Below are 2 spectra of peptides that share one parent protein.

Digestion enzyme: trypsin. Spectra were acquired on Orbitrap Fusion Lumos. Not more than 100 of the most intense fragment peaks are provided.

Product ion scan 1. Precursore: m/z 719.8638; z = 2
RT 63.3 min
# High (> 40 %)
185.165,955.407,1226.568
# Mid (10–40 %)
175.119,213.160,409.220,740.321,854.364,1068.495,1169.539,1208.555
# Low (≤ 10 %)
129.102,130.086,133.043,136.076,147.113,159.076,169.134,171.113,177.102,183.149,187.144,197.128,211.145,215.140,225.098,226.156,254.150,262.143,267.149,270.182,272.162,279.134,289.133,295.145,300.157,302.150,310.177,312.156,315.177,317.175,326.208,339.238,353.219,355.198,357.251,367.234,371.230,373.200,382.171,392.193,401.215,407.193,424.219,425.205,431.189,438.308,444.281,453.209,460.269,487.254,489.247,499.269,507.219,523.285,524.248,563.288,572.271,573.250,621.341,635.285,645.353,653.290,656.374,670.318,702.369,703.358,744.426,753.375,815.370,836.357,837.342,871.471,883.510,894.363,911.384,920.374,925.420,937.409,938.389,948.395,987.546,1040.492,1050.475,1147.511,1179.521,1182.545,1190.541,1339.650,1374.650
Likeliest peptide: VIGTLTNSEDFSR [0.99]
Peak labels: GT internal = 159.076, IG internal = 171.113, y1 = 175.119, a2 = 185.165, TL-CO internal = 187.144, TL-H2O internal = 197.128, b2 = 213.160, TL internal = 215.140, IGT-H2O internal = 254.150, b3 = 270.182, IGT internal = 272.162, b4-H2O = 353.219, b4 = 371.230, y3-NH3 = 392.193, y3 = 409.220, y4-NH3 = 507.219, y4 = 524.248, y5-H2O = 635.285, y5 = 653.290, y6 = 740.321, y7-H2O = 836.357, y7-NH3 = 837.342, y7 = 854.364, y8-H2O = 937.409, y8-NH3 = 938.389, y8 = 955.407, y9 = 1068.495, y10 = 1169.539, y11-H2O = 1208.555, y11 = 1226.568, y12 = 1339.650

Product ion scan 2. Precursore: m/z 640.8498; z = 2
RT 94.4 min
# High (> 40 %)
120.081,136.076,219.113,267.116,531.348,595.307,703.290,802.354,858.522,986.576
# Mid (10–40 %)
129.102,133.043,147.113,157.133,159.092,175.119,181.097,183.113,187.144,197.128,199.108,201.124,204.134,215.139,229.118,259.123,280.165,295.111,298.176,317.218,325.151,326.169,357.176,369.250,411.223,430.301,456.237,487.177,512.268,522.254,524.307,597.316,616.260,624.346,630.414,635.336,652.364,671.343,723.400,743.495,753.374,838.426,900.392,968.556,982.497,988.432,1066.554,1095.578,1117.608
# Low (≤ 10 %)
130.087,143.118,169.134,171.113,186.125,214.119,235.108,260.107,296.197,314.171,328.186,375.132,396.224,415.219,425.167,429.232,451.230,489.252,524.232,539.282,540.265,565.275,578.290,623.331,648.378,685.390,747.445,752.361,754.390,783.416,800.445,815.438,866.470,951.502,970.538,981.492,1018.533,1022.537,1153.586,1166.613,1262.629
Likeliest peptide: YMQDLVTLLGK [0.99]
Peak labels: y1-H2O = 129.102, y1-NH3 = 130.087, immonium Y = 136.076, y1 = 147.113, y2-H2O = 186.125, y2 = 204.134, a2 = 267.116, b2 = 295.111, y3 = 317.218, DLV internal = 328.186, QDL internal = 357.176, MQD internal = 375.132, DLVT internal = 429.232, y4 = 430.301, y5 = 531.348, y6 = 630.414, y7 = 743.495, y8 = 858.522, y9 = 986.576, y10 = 1117.608

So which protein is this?
Peptidase M13 C-terminal domain-containing protein (g.37977, A0A1B6GI36, Cuerna arida).

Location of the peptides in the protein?
YMQDLVTLLGK (49-59), VIGTLTNSEDFSR (416-428).

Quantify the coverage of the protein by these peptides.
Of the 447 residues in the protein, the peptides cover 24, or 5%.